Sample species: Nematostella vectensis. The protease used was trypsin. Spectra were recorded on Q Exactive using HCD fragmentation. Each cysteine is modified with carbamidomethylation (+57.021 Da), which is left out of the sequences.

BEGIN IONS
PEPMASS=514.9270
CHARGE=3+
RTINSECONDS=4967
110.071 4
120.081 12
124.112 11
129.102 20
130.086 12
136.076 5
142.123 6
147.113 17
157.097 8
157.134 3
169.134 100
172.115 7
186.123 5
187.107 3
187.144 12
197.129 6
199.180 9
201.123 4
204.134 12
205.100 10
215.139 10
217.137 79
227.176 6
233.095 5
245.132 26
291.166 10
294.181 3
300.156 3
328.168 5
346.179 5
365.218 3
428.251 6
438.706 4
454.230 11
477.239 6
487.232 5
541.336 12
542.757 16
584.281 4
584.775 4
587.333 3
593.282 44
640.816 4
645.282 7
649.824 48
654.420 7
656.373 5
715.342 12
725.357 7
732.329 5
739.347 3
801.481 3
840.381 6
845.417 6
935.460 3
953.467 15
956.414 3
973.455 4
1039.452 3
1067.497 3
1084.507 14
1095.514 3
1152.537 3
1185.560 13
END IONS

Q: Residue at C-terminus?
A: K, lysine.

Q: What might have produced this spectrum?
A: LMITMLDRDYSGK (very strong)

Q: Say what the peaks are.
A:
| m/z | ion |
|---|---|
| 217.137 | a2 |
| 649.824 | y11^2+ |
| 593.282 | y10^2+ |
| 245.132 | b2 |
| 129.102 | y1-H2O |
| 147.113 | y1 |
| 542.757 | y9^2+ |
| 953.467 | y8 |
| 1084.507 | y9 |
| 1185.560 | y10 |
| 204.134 | y2 |
| 187.144 | IT-CO internal |
| 130.086 | y1-NH3 |
| 715.342 | y12^2+ |
| 454.230 | y4 |
| 215.139 | IT internal |
| 205.100 | TM-CO internal |
| 291.166 | y3 |
| 725.357 | y6 |
| 840.381 | y7 |
| 197.129 | IT-H2O internal |
| 477.239 | y8^2+ |
| 136.076 | immonium Y |
| 233.095 | TM internal |
| 346.179 | MIT internal |
| 186.123 | y2-H2O |
| 328.168 | MIT-H2O internal |
| 640.816 | y11-H2O^2+ |
| 584.281 | y10-H2O^2+ |
| 187.107 | y2-NH3 |
| 935.460 | y8-H2O |

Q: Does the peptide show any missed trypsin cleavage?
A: Yes; the enzyme missed 1, after R8.

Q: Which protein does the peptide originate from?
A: EF-hand domain-containing protein (NEMVEDRAFT_v1g81972, A7RI54), residues 46 to 58.

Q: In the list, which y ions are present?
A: y1, y2, y3, y4, y6, y7, y8, y9, y10, y11 and y12.